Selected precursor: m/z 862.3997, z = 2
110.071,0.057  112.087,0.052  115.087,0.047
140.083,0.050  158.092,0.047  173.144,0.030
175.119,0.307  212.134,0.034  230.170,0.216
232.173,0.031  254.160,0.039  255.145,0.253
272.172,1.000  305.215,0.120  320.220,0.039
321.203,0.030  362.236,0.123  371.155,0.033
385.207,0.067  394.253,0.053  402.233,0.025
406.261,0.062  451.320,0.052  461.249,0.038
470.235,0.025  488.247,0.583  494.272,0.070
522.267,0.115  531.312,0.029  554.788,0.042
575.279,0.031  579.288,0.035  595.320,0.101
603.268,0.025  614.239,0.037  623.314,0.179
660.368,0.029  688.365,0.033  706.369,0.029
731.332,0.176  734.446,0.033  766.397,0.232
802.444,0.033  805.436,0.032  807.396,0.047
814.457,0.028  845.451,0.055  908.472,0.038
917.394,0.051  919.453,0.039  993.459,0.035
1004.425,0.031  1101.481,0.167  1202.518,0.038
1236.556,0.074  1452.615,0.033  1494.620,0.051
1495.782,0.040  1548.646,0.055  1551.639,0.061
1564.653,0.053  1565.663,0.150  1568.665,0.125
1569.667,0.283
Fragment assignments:
- 175.119: y1
- 272.172: y2
- 488.247: y4
- 603.268: y5
- 731.332: y7
- 917.394: y9
- 1004.425: y10
- 1101.481: y11
- 1202.518: y12
- 362.236: b1
- 522.267: b2
- 623.314: b3
- 807.396: b5
- 993.459: b7
- 1236.556: b10
- 1452.615: b12
- 158.092: y1-NH3
- 254.160: y2-H2O
- 255.145: y2-NH3
- 470.235: y4-H2O
- 494.272: a2
- 595.320: a3
- 371.155: PSGE internal
- 112.087: immonium R-NH3
- 305.215: whole tag
Peptide call: (tmtpro)-GC(cam)TPSGEGADSEPR
Probability correct: 0.99
Other possibilities: n/a
Calculated mass: 1722.7804 Da
Share of listed intensity explained: 61%
Bond coverage: 10 of 13
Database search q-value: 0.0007
Species: Homo sapiens
Stretches of unproven order: G6-E7, G8-A9, S11-E12

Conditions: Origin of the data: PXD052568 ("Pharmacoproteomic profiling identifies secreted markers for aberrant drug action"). Sample species: Homo sapiens. Experimental condition: strain: HepaRG. Digestion was done with trypsin.